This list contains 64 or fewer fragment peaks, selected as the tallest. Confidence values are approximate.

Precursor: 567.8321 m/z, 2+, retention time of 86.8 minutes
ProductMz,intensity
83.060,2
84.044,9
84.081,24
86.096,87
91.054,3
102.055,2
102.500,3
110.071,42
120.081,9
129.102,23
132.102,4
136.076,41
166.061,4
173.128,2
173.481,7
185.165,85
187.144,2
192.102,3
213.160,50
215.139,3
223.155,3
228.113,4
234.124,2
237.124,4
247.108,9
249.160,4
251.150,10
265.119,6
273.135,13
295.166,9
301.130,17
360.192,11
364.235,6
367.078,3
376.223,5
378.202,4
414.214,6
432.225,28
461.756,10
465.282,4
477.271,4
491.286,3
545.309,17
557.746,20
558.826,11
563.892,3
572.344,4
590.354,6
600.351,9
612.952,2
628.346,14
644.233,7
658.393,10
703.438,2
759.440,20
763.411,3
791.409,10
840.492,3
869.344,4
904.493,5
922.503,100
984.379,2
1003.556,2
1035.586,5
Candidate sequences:
* VIYTLIHYI [99%]
Intensity explained: 79%; Cleavages seen: 8 of 8; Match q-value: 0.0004; Organism: Homo sapiens; Stretches of unproven order: none
Annotated peaks: 86.10 -> immonium L/I, 110.07 -> immonium H, 132.10 -> y1, 136.08 -> immonium Y, 185.17 -> a2, 187.14 -> TL-CO internal, 213.16 -> b2, 215.14 -> TL internal, 223.16 -> IH-CO internal, 237.12 -> YT-CO internal, 247.11 -> YT-H2O internal, 251.15 -> IH internal, 265.12 -> YT internal, 273.14 -> HY-CO internal, 295.17 -> y2, 301.13 -> HY internal, 360.19 -> IYT-H2O internal, 364.24 -> LIH internal, 376.22 -> b3, 378.20 -> IYT internal, 414.21 -> y3-H2O, 432.23 -> y3, 461.76 -> y7^2, 465.28 -> TLIH internal, 477.27 -> b4, 491.29 -> IYTL internal, 545.31 -> y4, 558.83 -> prec-H2O^2, 572.34 -> b5-H2O, 590.35 -> b5, 658.39 -> y5, 703.44 -> b6, 759.44 -> y6, 840.49 -> b7, 904.49 -> y7-H2O, 922.50 -> y7, 1003.56 -> b8, 1035.59 -> y8

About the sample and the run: The biological source of the sample is Homo sapiens. The sample: run type: fraction series; strain: SK-N-MC expressing HLA-A*02:01; material: cells; health: Ewing sarcoma; treatment: interferon gamma; dose: 100 IU/mL; time: 24 h; extract: HLA class I peptides (bb7.2 immunoprecipitation); fraction: 7. These are peptides measured without any protease digest. MS2 spectra: HCD, acquired on Orbitrap Fusion.